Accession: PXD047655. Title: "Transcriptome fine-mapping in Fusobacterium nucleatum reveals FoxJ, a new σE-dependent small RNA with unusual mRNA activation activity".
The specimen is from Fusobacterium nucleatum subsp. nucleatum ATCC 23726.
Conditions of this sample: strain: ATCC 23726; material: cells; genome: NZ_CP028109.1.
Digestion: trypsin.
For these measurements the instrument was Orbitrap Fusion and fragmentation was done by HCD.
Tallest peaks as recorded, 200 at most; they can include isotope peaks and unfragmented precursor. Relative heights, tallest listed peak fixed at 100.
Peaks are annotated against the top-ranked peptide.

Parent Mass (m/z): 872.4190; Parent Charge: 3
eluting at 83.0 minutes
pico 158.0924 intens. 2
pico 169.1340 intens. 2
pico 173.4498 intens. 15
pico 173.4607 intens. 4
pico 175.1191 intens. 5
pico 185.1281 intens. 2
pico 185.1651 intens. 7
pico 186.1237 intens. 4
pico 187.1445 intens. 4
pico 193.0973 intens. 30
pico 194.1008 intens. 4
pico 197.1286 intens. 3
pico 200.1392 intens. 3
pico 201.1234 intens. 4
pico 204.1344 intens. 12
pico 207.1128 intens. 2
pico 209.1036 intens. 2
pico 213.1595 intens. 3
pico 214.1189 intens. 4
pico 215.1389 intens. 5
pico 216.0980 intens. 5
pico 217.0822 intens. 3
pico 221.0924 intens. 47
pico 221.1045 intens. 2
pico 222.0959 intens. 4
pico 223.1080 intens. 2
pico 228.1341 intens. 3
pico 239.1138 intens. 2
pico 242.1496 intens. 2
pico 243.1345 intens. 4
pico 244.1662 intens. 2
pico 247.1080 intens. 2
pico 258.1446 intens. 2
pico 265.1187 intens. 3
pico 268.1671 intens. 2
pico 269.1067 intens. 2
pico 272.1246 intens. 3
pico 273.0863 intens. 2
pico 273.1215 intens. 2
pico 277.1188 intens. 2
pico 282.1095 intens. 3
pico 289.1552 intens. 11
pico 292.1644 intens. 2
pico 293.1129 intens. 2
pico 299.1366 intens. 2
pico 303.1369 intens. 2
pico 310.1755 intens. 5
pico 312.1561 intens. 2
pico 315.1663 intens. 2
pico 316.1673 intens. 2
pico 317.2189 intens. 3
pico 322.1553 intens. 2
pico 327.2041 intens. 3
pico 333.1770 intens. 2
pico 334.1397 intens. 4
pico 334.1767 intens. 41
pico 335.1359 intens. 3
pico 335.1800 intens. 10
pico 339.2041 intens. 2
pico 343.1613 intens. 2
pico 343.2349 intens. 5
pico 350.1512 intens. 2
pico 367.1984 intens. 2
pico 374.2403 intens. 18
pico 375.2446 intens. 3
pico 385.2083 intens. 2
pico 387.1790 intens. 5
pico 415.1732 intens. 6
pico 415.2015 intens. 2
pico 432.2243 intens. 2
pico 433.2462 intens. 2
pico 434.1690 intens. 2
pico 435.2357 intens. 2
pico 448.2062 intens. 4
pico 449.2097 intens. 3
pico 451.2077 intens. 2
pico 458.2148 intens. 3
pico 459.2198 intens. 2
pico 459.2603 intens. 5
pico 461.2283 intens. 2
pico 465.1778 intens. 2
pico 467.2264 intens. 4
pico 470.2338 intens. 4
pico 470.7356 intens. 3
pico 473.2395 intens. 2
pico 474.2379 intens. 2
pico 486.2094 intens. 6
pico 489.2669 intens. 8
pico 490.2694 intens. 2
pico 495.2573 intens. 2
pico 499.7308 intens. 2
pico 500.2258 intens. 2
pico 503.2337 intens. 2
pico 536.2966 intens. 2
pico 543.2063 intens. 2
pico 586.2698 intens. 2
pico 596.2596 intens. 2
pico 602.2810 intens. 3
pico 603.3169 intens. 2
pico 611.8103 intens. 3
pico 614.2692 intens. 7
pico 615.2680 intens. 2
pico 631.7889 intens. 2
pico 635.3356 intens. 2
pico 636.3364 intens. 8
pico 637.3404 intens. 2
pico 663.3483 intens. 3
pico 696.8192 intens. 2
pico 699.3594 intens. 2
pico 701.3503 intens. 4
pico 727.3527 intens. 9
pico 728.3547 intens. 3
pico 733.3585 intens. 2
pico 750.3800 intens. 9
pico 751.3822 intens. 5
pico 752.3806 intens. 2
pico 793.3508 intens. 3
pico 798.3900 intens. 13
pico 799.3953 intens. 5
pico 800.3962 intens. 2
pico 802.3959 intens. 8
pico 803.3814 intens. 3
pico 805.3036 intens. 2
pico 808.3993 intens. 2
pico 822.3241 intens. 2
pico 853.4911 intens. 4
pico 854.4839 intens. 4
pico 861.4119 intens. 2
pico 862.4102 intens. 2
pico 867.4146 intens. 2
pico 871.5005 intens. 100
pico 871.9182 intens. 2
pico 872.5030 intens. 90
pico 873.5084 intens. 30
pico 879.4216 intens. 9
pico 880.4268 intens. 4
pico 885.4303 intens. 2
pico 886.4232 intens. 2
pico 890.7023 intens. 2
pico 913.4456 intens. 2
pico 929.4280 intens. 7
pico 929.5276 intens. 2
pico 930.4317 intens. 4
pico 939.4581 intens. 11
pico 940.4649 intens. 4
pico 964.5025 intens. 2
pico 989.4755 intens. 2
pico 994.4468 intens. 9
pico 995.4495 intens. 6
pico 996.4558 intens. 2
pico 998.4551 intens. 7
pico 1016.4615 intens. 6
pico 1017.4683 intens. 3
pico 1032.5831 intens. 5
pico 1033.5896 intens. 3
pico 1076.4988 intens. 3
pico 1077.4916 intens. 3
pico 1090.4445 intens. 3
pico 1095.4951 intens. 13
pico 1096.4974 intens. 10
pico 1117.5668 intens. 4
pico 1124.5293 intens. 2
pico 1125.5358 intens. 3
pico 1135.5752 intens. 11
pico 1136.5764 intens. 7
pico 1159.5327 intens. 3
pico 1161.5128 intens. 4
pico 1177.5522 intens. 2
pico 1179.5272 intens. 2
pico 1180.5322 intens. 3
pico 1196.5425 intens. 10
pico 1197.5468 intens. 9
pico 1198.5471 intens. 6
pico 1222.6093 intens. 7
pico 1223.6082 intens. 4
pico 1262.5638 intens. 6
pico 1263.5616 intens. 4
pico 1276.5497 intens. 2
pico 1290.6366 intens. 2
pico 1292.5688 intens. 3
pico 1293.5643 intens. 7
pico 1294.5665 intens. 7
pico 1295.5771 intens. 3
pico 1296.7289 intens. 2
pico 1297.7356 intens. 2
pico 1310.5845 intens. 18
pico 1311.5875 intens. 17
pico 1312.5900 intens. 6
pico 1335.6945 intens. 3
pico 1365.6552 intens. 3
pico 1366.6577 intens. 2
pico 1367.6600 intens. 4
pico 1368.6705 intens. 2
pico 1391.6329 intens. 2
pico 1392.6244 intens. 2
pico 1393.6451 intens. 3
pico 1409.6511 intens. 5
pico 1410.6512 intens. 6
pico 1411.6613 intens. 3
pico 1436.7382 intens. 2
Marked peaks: b2 at 221.0924 | a2 at 193.0973 | b8 at 798.3900 | y7 at 939.4581 | y9 at 1135.5752 | b7 at 727.3527 | y6 at 802.3959 | b6 at 614.2692 | b10-H2O at 998.4551 | b9 at 929.4280 | y9 13C at 1136.5764 | y10 at 1222.6093 | b4 at 415.1732 | b5 at 486.2094 | b10 at 1016.4615 | b12-H2O at 1262.5638 | a4 at 387.1790 | b8 13C at 799.3953 | y2 at 310.1755 | a2 13C at 194.1008 | y10 13C at 1223.6082 | y7 13C at 940.4649 | b2 13C at 222.0959 | b11-H2O at 1161.5128 | y5 at 701.3503 | y7^2 at 470.2338 | b12-H2O 13C at 1263.5616 | y9-H2O at 1117.5668 | HTVE internal at 467.2264 | b9 13C at 930.4317 | a13 13C2 at 1367.6600 | a5 at 458.2148 | b10 13C at 1017.4683 | a13 at 1365.6552 | b11 13C at 1180.5322 | y4 at 602.2810 | y7^2 13C at 470.7356 | b13 at 1393.6451 | b7 13C at 728.3547 | y10^2 at 611.8103 | y11 at 1335.6945 | PVHTVE internal at 663.3483 | b11 at 1179.5272 | a13 13C at 1366.6577 | y12 at 1436.7382 | y3 at 473.2395 | a7 at 699.3594 | a6 at 586.2698 | PVHT internal at 435.2357 | b10-NH3^2 at 500.2258 | LAM internal at 316.1673 | a13 13C3 at 1368.6705 | y2-H2O at 292.1644 | y7-H2O^2 at 461.2283 | b10-H2O^2 at 499.7308 | b6-H2O at 596.2596 | b6 13C at 615.2680 | b8 13C2 at 800.3962 | b12-H2O^2 at 631.7889 | a5 13C at 459.2198
Potential peptides:
- YGGHAQLAMSYTISPVHTVEYYK (90%)
PTMs: none; Formula: C120H175N29O35S; Intensity explained: 29%; Bonds covered: 18 of 22; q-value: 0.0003; Protein match: HMGL-like protein (oadA, D5RB19); Location: 135-157; Species: Fusobacterium nucleatum; Order not shown by the fragments: Y1-G2, G3-H4, P15-V16, Y22-K23
Further peaks fit a co-eluting peptide: GYLVNTTDENFDGLGK/2 at m/z 871.92, with y2 at 204.1344 | y3 at 317.2189 | b3 at 334.1767 | y4 at 374.2403 | b4 at 433.2462 | y5 at 489.2669 | y6 at 636.3364 | y7 at 750.3800 | y8 at 879.4216 | y9 at 994.4468 | y10 at 1095.4951 | y11 at 1196.5425 | y12 at 1310.5845 | y13 at 1409.6511